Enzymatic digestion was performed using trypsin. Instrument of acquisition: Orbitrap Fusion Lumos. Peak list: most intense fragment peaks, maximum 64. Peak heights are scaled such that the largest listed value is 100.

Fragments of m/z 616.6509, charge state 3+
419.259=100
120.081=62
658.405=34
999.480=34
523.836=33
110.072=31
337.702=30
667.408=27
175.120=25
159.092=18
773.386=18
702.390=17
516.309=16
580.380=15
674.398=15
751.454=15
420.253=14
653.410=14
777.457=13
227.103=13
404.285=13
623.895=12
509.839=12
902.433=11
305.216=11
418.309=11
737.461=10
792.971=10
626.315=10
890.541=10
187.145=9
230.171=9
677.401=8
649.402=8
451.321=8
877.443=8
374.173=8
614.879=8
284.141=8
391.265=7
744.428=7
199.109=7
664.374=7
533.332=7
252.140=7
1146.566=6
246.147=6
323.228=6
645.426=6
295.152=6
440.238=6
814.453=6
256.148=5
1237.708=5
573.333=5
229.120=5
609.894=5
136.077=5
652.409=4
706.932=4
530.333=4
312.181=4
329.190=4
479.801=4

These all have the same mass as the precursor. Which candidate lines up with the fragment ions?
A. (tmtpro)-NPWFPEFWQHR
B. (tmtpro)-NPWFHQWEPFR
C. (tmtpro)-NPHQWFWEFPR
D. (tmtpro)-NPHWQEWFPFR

Candidate A. Match counts for b and y ions: 11 for A, 6 for B, 3 for C and 3 for D.

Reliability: 0.99
Identified fragments: 175.120 [y1]; 312.181 [y2]; 440.238 [y3]; 626.315 [y4]; 773.386 [y5]; 902.433 [y6]; 999.480 [y7]; 1146.566 [y8]; 419.259 [b1]; 516.309 [b2]; 702.390 [b3]; 295.152 [y2-NH3]; 391.265 [a1]; 674.398 [a3]; 199.109 [int(PE-CO)]; 227.103 [int(PE)]; 284.141 [int(PW)]; 374.173 [int(FPE)]; 110.072 [immonium H]; 120.081 [immonium F]; 159.092 [immonium W]; 305.216 [whole tag]